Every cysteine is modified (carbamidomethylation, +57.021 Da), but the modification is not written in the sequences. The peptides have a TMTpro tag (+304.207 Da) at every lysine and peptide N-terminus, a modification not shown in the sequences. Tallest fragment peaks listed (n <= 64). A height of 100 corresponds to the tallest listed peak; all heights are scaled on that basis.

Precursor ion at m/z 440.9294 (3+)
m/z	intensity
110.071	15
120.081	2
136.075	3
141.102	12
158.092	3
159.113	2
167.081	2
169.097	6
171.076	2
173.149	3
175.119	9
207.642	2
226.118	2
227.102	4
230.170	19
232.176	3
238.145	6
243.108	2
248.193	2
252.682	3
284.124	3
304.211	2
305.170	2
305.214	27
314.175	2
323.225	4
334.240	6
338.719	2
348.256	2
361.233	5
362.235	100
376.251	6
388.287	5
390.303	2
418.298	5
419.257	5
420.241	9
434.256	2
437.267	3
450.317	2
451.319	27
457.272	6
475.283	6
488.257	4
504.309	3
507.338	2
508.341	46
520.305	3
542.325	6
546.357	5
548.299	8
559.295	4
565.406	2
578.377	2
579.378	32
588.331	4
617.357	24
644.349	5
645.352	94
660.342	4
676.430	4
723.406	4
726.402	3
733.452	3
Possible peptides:
* GPEGAPGK (confidence 0.55)
* GPEGPAGK (confidence 0.30)
Neutral mass: 1319.766 Da
Assigned peaks for the first candidate: 141.102 internal AP-CO; 169.097 internal AP; 226.118 internal GAP; 227.102 internal PE; 284.124 internal PEG; 305.214 tag ion; 334.240 a1; 338.719 y4^2+; 362.235 b1; 451.319 y1; 508.341 y2; 588.331 b3; 617.357 a4; 645.352 b4; 676.430 y4; 733.452 y5

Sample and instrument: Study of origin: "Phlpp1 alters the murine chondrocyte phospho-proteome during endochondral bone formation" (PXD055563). The sample originates from Mus musculus. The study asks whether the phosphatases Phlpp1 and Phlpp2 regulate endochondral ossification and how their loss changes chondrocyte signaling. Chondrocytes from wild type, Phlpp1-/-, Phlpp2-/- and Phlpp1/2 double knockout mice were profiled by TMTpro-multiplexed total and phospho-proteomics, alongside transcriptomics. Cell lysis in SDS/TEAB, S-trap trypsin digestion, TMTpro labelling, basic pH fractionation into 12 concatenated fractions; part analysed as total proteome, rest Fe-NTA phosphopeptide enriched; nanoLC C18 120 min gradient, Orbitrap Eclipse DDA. Experimental condition: material: chondrocytes; extract: total protein (unenriched); fraction: 06. Enzyme used for proteolysis: trypsin.